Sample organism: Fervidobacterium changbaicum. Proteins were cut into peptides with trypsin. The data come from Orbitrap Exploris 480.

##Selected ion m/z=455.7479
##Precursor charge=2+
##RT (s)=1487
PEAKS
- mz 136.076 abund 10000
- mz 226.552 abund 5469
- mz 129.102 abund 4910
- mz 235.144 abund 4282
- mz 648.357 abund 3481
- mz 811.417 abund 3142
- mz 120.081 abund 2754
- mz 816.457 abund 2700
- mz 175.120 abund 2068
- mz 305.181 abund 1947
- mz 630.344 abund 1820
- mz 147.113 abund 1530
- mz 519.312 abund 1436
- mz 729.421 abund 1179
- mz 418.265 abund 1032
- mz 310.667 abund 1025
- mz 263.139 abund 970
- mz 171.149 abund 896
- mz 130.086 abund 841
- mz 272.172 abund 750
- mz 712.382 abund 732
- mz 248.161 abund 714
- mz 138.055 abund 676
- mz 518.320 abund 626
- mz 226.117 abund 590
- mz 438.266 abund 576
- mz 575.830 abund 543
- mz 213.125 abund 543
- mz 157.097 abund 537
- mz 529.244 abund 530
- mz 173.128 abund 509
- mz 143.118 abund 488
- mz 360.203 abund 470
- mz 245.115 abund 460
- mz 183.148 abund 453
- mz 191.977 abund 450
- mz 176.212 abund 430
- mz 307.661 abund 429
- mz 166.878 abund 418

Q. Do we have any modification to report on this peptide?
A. No, none.

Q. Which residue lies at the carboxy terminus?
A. Lysine, written K.

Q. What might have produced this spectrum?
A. VYETLGTK (99%)

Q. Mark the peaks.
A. 147.113: y1, 248.161: y2, 305.181: y3, 418.265: y4, 519.312: y5, 648.357: y6, 811.417: y7, 263.139: b2, 129.102: y1-H2O, 130.086: y1-NH3, 630.344: y6-H2O, 235.144: a2, 136.076: imm. Y

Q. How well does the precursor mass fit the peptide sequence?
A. A theoretical m/z of 455.7477 puts the error at +0.5 ppm.

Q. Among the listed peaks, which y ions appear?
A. y1, y2, y3, y4, y5, y6 and y7.